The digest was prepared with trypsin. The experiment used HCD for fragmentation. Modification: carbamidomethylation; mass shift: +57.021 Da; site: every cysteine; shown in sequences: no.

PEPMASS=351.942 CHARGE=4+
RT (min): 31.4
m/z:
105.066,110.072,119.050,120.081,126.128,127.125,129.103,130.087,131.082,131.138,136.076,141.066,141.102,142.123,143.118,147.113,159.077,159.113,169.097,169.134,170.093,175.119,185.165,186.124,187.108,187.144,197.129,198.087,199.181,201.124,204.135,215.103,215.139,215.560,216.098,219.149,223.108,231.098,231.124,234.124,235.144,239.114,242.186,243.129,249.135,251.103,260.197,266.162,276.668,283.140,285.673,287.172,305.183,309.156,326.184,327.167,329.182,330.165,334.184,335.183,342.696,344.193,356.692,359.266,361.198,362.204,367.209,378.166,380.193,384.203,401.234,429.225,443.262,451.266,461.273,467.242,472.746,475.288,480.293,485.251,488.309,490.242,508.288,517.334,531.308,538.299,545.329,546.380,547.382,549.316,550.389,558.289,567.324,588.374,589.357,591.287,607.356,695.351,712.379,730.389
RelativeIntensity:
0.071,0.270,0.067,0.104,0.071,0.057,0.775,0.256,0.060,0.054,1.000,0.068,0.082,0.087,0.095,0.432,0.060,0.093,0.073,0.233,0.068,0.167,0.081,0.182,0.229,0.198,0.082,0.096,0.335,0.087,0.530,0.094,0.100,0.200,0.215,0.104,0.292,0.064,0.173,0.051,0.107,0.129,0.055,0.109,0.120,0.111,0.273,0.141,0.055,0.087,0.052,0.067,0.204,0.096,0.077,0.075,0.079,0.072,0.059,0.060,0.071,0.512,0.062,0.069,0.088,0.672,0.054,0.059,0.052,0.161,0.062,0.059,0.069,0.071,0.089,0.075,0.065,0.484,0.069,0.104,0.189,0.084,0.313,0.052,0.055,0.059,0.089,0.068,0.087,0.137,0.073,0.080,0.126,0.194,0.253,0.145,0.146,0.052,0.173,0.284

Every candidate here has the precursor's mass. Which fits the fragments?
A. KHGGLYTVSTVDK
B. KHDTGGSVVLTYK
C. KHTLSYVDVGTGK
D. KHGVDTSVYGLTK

C - KHTLSYVDVGTGK.

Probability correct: 99%
Assignments:
136.076  Imm-Y
129.103  y1-H2O
362.204  y4
204.135  y2
344.193  y4-H2O
147.113  y1
730.389  b6
110.072  Imm-H
130.087  y1-NH3
187.108  y2-NH3
216.098  int. GTG
305.183  y3
186.124  y2-H2O
712.379  b6-H2O
266.162  b2
549.316  b5-H2O
567.324  b5
249.135  b2-NH3
198.087  int. GTG-H2O
461.273  y5
558.289  y6-H2O
329.182  y7-H2O^2+
443.262  y5-H2O
480.293  b4
287.172  y3-H2O
472.746  b8^2+
356.692  b6-H2O^2+
378.166  int. YVD
367.209  b3